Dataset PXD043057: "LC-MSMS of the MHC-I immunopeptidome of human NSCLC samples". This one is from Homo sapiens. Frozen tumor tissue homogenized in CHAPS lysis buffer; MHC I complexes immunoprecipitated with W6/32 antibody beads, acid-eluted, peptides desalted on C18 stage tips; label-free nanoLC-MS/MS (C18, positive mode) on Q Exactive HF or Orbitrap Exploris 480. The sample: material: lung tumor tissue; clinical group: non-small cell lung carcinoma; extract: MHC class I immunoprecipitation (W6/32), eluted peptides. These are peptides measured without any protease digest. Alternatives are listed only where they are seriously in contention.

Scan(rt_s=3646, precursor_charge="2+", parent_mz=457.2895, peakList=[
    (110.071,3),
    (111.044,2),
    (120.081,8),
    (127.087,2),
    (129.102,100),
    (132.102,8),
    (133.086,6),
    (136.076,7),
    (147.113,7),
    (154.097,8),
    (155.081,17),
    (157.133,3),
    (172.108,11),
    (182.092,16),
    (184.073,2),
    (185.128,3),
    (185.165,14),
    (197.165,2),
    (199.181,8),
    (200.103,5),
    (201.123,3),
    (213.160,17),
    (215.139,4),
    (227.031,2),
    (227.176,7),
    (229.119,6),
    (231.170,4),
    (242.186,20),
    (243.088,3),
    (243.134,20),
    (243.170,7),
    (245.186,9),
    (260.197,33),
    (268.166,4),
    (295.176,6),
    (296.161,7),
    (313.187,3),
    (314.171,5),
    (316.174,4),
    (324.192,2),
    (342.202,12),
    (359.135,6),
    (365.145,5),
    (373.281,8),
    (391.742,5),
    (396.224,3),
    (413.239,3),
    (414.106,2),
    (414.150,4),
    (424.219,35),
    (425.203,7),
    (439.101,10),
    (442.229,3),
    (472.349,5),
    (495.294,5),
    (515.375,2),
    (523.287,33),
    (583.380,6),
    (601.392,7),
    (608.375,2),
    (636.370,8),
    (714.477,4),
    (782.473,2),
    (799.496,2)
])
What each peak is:
132.102 → y1
260.197 → y2
373.281 → y3
472.349 → y4
601.392 → y5
714.477 → y6
200.103 → b2
313.187 → b3
442.229 → b4
782.473 → b7
391.742 → b7 2+
242.186 → y2-H2O
243.170 → y2-NH3
583.380 → y5-H2O
182.092 → b2-H2O
295.176 → b3-H2O
296.161 → b3-NH3
424.219 → b4-H2O
425.203 → b4-NH3
523.287 → b5-H2O
636.370 → b6-H2O
172.108 → a2
314.171 → internal ALE
324.192 → internal LEV-H2O
342.202 → internal LEV
413.239 → internal ALEV
ID: QALEVLKI
P(correct): 99%
PTMs: none; Chemical formula: C42H76N10O12; Monoisotopic mass: 912.5644 Da; Precursor mass error: +0.0 ppm; Bonds covered: 6 of 7; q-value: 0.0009; Source protein: Adenylyltransferase and sulfurtransferase MOCS3 (MOCS3, O95396); Taxon: Homo sapiens